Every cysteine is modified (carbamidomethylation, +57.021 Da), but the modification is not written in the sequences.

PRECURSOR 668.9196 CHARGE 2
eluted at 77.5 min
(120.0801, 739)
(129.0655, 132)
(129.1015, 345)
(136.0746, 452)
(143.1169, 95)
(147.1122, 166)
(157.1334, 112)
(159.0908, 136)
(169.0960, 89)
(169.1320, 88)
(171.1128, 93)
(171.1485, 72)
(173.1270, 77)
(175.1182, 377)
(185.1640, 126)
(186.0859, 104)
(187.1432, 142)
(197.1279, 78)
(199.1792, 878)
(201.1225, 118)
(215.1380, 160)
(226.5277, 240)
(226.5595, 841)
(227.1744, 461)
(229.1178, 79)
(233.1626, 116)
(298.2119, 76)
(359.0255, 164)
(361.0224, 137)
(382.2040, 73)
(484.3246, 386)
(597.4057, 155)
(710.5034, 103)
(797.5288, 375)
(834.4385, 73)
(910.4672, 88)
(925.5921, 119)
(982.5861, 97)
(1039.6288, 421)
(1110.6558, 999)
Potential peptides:
- IIAGGQSLLPVLR, 99%
Chemical formula: C61H109N17O16 | Calculated monoisotopic mass: 1335.8238 Da | Mass error: +0.6 ppm | Explained intensity: 53% | Cleavages seen: 9 of 12
Fragment assignments:
internal AG 129.0655
internal PV-CO 169.1320
internal SL-CO 173.1270
y1+ 175.1182
internal GQ 186.0859
internal PV 197.1279
a2+ 199.1792
internal SL 201.1225
b2+ 227.1744
b3+ 298.2119
y4+ 484.3246
y5+ 597.4057
y6+ 710.5034
y7+ 797.5288
y8+ 925.5921
y9+ 982.5861
y10+ 1039.6288
y11+ 1110.6558

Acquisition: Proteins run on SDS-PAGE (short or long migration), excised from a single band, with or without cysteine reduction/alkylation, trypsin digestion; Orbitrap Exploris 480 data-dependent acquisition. Sample details: material: tomb wall material. Digestion of the proteins employed trypsin. MS/MS acquired on Orbitrap Exploris 480.